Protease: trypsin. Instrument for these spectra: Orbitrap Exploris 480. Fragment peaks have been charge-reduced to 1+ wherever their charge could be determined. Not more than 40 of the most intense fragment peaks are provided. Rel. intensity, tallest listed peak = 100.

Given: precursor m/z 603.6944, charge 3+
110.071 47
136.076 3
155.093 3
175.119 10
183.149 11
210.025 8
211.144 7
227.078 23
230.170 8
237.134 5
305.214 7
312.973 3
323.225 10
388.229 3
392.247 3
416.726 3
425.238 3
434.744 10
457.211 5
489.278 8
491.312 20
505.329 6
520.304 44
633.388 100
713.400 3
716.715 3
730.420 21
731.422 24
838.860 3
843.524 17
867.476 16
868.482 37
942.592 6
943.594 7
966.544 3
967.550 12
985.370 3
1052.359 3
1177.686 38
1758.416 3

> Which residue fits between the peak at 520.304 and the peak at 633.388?
Observed difference: 113.084. Matching residue: leucine or isoleucine (L/I). Residue mass: 113.084.

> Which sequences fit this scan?
(tmtpro)-GSALPIVHQLTGGVR
Reliability: near certain, 98%

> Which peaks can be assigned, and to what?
[(175.119, "y1"), (388.229, "y4"), (489.278, "y5"), (730.420, "y7"), (867.476, "y8"), (966.544, "y9"), (520.304, "b3"), (633.388, "b4"), (843.524, "b6"), (942.592, "b7"), (425.238, "y8-H2O(2+)"), (731.422, "b12-NH3(2+)"), (183.149, "int. LP-CO"), (211.144, "int. LP"), (237.134, "int. VH"), (110.071, "immonium H"), (305.214, "whole tag"), (943.594, "b7 M+1")]

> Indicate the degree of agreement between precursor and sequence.
+1.1 ppm, based on a calculated m/z of 603.6937.

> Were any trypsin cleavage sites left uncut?
Missed sites: 0.

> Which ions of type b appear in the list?
b3, b4, b6 and b7.